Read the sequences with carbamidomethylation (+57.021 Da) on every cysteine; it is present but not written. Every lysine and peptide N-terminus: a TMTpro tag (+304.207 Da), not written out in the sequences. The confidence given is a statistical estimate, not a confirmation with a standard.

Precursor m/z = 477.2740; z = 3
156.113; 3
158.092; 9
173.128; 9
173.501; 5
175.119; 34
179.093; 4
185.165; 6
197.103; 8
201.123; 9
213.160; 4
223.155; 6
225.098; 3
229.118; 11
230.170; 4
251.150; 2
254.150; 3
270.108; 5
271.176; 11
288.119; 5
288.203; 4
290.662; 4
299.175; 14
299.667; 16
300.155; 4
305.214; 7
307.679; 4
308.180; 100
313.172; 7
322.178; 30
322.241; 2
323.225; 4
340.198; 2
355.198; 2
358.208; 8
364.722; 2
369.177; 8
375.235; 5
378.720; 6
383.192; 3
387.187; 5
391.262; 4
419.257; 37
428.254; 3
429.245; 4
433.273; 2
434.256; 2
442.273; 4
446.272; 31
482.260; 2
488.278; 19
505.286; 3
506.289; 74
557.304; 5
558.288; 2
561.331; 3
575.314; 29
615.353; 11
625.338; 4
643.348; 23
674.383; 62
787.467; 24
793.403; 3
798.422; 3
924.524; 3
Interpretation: NSHIVEASIR (0.99)
Modified residues: only the fixed ones; Elemental formula: C55[13C]7H105N17[15N]2O19; Theoretical neutral mass: 1428.8010 Da; Explained intensity: 72%; Backbone bonds with an ion: 9 of 9; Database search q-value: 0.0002
Assigned peaks: 506.289 = b2 | 674.383 = y6 | 419.257 = b1 | 175.119 = y1 | 446.272 = y4 | 322.178 = b3^2+ | 575.314 = y5 | 787.467 = y7 | 643.348 = b3 | 488.278 = b2-H2O | 271.176 = y2-NH3 | 229.118 = VE internal | 615.353 = a3 | 201.123 = SI internal | 158.092 = y1-NH3 | 173.128 = SI-CO internal | 197.103 = SH-CO internal | 358.208 = y3-NH3 | 305.214 = intact tag | 313.172 = b3-H2O^2+ | 378.720 = b4^2+ | 223.155 = HI-CO internal | 185.165 = IV-CO internal | 387.187 = VEAS internal | 557.304 = y5-H2O | 270.108 = EAS-H2O internal | 375.235 = y3 | 288.119 = EAS internal | 625.338 = b3-H2O | 429.245 = y4-NH3 | 391.262 = a1 | 213.160 = IV internal | 300.155 = VEA internal | 288.203 = y2 | 225.098 = SH internal | 428.254 = b5^2+ | 924.524 = y8 | 558.288 = y5-NH3 | 251.150 = HI internal

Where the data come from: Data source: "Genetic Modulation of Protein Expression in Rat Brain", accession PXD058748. organism=Rattus norvegicus. Sample details: material: whole brain. Cleaved with trypsin. The fragmentation method was HCD, and the measurements were made on Orbitrap Fusion.